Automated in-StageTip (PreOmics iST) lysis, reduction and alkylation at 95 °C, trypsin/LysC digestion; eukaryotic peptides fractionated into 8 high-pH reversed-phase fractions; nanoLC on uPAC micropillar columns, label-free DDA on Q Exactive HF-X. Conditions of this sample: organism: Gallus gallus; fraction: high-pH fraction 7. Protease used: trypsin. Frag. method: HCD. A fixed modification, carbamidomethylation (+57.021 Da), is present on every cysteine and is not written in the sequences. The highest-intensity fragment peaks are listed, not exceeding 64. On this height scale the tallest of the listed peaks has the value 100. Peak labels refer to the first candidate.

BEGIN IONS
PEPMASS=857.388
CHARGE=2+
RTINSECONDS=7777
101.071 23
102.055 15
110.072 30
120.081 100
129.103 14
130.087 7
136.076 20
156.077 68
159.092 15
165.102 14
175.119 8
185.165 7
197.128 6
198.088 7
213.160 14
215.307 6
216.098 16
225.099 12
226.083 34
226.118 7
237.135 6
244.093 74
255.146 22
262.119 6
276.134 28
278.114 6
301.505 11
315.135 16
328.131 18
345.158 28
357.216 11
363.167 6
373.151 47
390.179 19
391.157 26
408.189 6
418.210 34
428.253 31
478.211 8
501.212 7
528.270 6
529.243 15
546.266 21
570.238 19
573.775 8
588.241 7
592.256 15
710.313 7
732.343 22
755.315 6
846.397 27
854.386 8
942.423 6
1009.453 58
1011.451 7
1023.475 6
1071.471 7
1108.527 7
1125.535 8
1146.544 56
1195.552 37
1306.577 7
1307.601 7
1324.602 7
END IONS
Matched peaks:
* 156.08 = y1 +H
* 255.15 = y2 +V
* 418.21 = y3 +Y
* 546.27 = y4 +Q
* 732.34 = y5 +W
* 846.40 = y6 +N
* 1009.45 = y7 +Y
* 1108.53 = y8 +V
* 1195.55 = y9 +S
* 244.09 = b2 +EN
* 391.16 = b3 +F
* 237.14 = y2-H2O
* 529.24 = y4-NH3
* 1306.58 = y10-NH3
* 226.08 = b2-H2O
* 373.15 = b3-H2O
* 501.21 = b4-H2O
* 588.24 = b5-H2O
* 102.06 = a1
* 216.10 = a2
* 363.17 = a3
* 262.12 = internal NF
* 276.13 = internal FQ
* 278.11 = internal YN
* 390.18 = internal NFQ
* 478.21 = internal WQY
* 592.26 = internal YNWQ
* 101.07 = immonium Q
* 110.07 = immonium H
* 120.08 = immonium F
* 136.08 = immonium Y
* 159.09 = immonium W
Shortlist:
1. ENFQSVYNWQYVH (99%)
Mods: none
Chemical formula: C80H104N20O23
Calculated mass: 1712.7583 Da
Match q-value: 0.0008
Measured neutral mass: 1712.761 Da
Specificity: one end was not made by the enzyme